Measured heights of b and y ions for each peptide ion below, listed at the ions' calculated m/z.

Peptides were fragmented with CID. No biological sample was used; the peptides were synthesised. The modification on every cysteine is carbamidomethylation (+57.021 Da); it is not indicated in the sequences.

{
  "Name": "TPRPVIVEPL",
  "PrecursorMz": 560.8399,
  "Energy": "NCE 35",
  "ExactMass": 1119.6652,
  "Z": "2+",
  "mz": [892.53, 229.15, 763.48, 495.29, 664.41, 446.77, 551.33, 358.20, 457.27, 382.24, 355.21, 766.47, 989.58, 570.35, 510.32, 199.11, 276.17, 452.26, 922.57, 669.42, 1019.62],
  "intensity": [999, 641, 224, 174, 115, 107, 104, 67, 29, 16, 12, 10, 6, 5, 5, 3, 2, 2, 1, 1, 1],
  "label": ["b8", "y2", "b7", "b9(2+)", "b6", "b8(2+)", "b5", "y3", "y4", "b7(2+)", "b3", "y7", "b9", "y5", "y9(2+)", "b2", "b5(2+)", "b4", "y8", "y6", "y9"]
}

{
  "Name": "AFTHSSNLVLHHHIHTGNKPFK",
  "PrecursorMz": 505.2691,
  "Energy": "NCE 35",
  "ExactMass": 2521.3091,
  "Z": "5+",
  "mz": [522.62, 555.64, 484.93, 494.58, 593.34, 689.37, 479.24, 631.28, 631.35, 439.24, 429.71, 658.35, 858.41, 448.90, 219.11, 403.21, 457.22, 396.22, 611.65, 745.33, 464.75, 604.31, 373.17, 521.30, 391.23, 544.25, 783.43, 668.67, 690.39, 393.55, 633.37, 741.37, 735.06, 711.37, 791.44, 310.17, 672.84, 792.74, 320.16, 316.15, 147.11, 519.33, 743.72, 229.11, 260.17, 317.19, 294.18, 957.48, 532.28, 1070.56, 264.49, 211.80, 196.12, 173.78, 889.50, 866.44, 1033.56],
  "intensity": [999, 890, 494, 462, 323, 280, 240, 240, 240, 240, 228, 219, 175, 148, 146, 145, 144, 124, 124, 119, 119, 107, 105, 100, 93, 88, 88, 82, 80, 73, 71, 70, 68, 62, 58, 50, 45, 43, 42, 41, 41, 37, 36, 30, 27, 26, 25, 22, 21, 19, 18, 16, 14, 13, 7, 2, 2],
  "label": ["y13(3+)", "y14(3+)", "y12(3+)", "b13(3+)", "y15(3+)", "y18(3+)", "b9(2+)", "b6", "y16(3+)", "y11(3+)", "b8(2+)", "y11(2+)", "b8", "b12(3+)", "b2", "b11(3+)", "b4", "y7(2+)", "b16(3+)", "b7", "y8(2+)", "b11(2+)", "b7(2+)", "y9(2+)", "y3", "b5", "y13(2+)", "b18(3+)", "y6", "y10(3+)", "y5", "b13(2+)", "y19(3+)", "b19(3+)", "y7", "y8(3+)", "b12(2+)", "b21(3+)", "b3", "b6(2+)", "y1", "y4", "b20(3+)", "b4(2+)", "y4(2+)", "y5(2+)", "y2", "b9", "b14(3+)", "b10", "y7(3+)", "y5(3+)", "y3(2+)", "y4(3+)", "y15(2+)", "b15(2+)", "y18(2+)"]
}

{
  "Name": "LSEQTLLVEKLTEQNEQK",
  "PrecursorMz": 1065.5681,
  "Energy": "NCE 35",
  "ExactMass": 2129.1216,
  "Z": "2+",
  "mz": [1246.63, 1345.70, 1458.78, 989.49, 1117.58, 876.41, 1254.73, 775.36, 1484.82, 965.51, 646.32, 1355.78, 884.51, 1571.86, 785.44, 900.99, 992.52, 1013.55, 1855.96, 1612.88, 672.36, 518.26, 673.35, 928.49, 786.44, 1009.03, 836.96, 1672.91, 559.27, 559.30, 1726.92, 1141.65, 458.22, 863.96, 571.33, 1984.02, 678.39, 404.21, 1800.97, 1930.01],
  "intensity": [999, 852, 683, 637, 617, 605, 488, 325, 317, 276, 250, 227, 221, 212, 210, 197, 184, 177, 175, 169, 155, 123, 120, 116, 112, 110, 95, 93, 87, 87, 78, 68, 50, 49, 49, 36, 36, 27, 5, 5],
  "label": ["y10", "y11", "y12", "y8", "y9", "y7", "b11", "y6", "b13", "y16(2+)", "y5", "b12", "b8", "y13", "b7", "y15(2+)", "b17(2+)", "b9", "b16", "b14", "b6", "y4", "y11(2+)", "b16(2+)", "y13(2+)", "y17(2+)", "y14(2+)", "y14", "b5", "y9(2+)", "b15", "b10", "b4", "b15(2+)", "b10(2+)", "b17", "b12(2+)", "y3", "y15", "y16"]
}

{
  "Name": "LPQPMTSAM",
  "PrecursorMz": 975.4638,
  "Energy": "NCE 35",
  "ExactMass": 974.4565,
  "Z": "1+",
  "mz": [637.27, 826.41, 862.38, 567.30, 765.33, 668.34, 755.38, 409.18, 339.20, 540.22, 436.26, 308.13],
  "intensity": [999, 265, 167, 114, 108, 102, 78, 45, 33, 10, 9, 2],
  "label": ["y6", "b8", "y8", "b5", "y7", "b6", "b7", "y4", "b3", "y5", "b4", "y3"]
}

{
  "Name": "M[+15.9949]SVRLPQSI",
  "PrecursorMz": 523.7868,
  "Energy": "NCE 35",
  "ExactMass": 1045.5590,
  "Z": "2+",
  "mz": [458.24, 603.33, 444.25, 828.44, 414.72, 219.13, 490.24, 713.43, 557.33, 334.14, 812.50, 235.07, 915.47, 700.38, 450.27, 350.69, 899.53, 347.19, 406.75, 357.22, 302.17, 245.63],
  "intensity": [999, 639, 538, 414, 389, 208, 191, 191, 187, 98, 77, 74, 40, 30, 22, 18, 17, 15, 8, 3, 2, 1],
  "label": ["b8(2+)", "b5", "y4", "b7", "b7(2+)", "y2", "b4", "y6", "y5", "b3", "y7", "b2", "b8", "b6", "y8(2+)", "b6(2+)", "y8", "y3", "y7(2+)", "y6(2+)", "b5(2+)", "b4(2+)"]
}